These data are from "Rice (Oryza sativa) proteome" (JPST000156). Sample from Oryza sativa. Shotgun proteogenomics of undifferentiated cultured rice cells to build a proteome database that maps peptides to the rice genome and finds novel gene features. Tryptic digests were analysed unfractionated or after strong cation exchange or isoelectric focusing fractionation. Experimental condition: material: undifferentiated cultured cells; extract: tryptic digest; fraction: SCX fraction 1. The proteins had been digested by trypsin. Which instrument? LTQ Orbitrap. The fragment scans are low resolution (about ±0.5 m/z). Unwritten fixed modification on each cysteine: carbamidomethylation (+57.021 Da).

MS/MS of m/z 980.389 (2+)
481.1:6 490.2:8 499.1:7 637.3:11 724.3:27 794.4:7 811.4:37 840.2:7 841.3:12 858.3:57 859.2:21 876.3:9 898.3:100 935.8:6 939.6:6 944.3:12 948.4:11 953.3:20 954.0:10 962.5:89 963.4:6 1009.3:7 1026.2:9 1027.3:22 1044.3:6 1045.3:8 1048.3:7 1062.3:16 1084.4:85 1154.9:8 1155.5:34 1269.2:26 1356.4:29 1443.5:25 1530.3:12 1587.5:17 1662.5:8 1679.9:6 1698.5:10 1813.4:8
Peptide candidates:
1. ENEGSSSNAGESSSM(ox)DIDK [near certain]
PTMs: oxidation on M15
Calculated mass: 1958.7647 Da
Backbone bonds with an ion: 15 of 18
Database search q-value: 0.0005
Protein match: Ubiquitin carboxyl-terminal hydrolase (Os01g0550100, Q0JM15)
Observed mass: 1958.763 Da
Stretches of unproven order: E1-E3, D16-I17
Fragment ions: 490.2 = y4, 499.1 = b5-H2O, 637.3 = y5, 724.3 = y6, 811.4 = y7, 858.3 = b9-H2O, 876.3 = b9, 898.3 = y8, 1009.3 = y9-H2O, 1027.3 = y9, 1044.3 = b11-H2O, 1045.3 = b11-NH3, 1062.3 = b11, 1084.4 = y10, 1155.5 = y11, 1269.2 = y12, 1356.4 = y13, 1443.5 = y14, 1530.3 = y15, 1587.5 = y16, 1698.5 = b17, 1813.4 = b18